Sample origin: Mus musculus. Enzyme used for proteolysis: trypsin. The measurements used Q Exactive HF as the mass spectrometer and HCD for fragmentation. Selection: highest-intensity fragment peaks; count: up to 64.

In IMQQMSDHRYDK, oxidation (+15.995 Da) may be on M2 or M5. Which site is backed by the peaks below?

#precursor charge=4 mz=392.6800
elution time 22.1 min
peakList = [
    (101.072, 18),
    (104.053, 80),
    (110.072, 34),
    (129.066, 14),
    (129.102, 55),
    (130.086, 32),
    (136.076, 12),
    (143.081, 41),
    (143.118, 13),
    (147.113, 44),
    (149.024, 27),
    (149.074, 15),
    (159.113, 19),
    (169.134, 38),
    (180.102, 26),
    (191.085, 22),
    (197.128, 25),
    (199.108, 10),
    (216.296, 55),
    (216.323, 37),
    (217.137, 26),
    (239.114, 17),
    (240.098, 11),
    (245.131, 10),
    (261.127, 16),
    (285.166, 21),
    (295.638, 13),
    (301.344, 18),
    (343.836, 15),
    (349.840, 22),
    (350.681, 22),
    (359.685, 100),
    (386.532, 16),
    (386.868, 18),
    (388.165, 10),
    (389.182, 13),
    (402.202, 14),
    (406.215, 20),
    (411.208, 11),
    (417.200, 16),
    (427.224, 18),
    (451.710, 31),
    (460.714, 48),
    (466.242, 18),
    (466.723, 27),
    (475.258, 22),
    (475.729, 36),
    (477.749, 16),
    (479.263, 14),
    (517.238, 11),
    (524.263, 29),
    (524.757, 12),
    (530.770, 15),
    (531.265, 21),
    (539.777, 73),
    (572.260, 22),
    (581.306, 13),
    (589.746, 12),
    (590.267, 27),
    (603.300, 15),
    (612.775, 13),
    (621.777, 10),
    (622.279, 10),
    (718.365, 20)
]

The site of modification is M2; the peptide is IM[+15.9949]QQMSDHRYDK. Looking at b2 at 261.127, b3 at 389.182 and y9++ at 590.267, the match is with M2, not with M5.

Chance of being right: 0.90
Next best: IMQQM[+15.9949]SDHRYDK (0.05)
Fragment annotation, taking the likeliest candidate:
- 101.072: immonium Q
- 104.053: immonium M
- 110.072: immonium H
- 129.102: y1-H2O
- 130.086: y1-NH3
- 136.076: immonium Y
- 147.113: y1
- 197.128: b2-CH4SO
- 261.127: b2
- 295.638: y9++++
- 350.681: y5-H2O++
- 359.685: y5++
- 388.165: int QQM
- 389.182: b3
- 417.200: y6++
- 451.710: y7-H2O++
- 460.714: y7++
- 517.238: b4
- 572.260: b9++
- 581.306: y4
- 590.267: y9++
- 718.365: y5